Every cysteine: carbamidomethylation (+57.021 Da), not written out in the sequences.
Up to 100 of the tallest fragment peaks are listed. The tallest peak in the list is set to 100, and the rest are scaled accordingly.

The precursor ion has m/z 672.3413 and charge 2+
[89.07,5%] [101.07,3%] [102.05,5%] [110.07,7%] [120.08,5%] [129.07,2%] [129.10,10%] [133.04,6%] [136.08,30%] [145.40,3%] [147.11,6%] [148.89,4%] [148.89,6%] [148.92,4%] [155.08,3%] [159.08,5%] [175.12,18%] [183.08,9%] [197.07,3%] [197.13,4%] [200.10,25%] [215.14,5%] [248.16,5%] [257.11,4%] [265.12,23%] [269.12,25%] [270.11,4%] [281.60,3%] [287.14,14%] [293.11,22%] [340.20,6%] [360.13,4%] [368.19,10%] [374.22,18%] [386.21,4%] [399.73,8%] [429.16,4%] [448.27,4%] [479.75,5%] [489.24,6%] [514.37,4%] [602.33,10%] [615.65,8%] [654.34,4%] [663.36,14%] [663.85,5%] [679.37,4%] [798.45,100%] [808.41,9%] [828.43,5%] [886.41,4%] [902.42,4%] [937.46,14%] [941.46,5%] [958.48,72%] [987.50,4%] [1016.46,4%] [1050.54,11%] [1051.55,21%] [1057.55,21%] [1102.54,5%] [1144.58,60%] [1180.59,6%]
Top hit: AQSVCPVLDAQR
Chance of being right: 99%
Chemical formula: C55H94N18O19S
Theoretical neutral mass: 1342.6663 Da
Mass error: +1.3 ppm
Intensity explained: 58%
Bonds covered: 8 of 11
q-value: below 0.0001
Protein match: Zinc finger (CCCH type) motif-containing protein (TGME49_219120, S8EN13)
Organism: Toxoplasma gondii
Neutral mass: 1342.668 Da
Residues the ladder does not order: A1-Q2, P6-V7, A10-Q11
What each peak is: y7 = 798.45; y8 = 958.48; y10 = 1144.58; b2 = 200.10; b3-H2O = 269.12; y9 = 1057.55; y3 = 374.22; y1 = 175.12; b3 = 287.14; b4-H2O = 368.19; y5 = 602.33; b2-NH3 = 183.08; y7(2+) = 399.73; imm C(cam) = 133.04; y4 = 489.24; y8-NH3 = 941.46; y8(2+) = 479.75; b4 = 386.21; int. PV = 197.13; b3-NH3 = 270.11; imm Q = 101.07

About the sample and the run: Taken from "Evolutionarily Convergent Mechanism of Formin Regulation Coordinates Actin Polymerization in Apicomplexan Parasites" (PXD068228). This one is from Toxoplasma gondii ME49. The sample: strain: ME49; extract: in-gel tryptic digest. Protein cleavage by trypsin. Instrument of acquisition: Orbitrap Eclipse.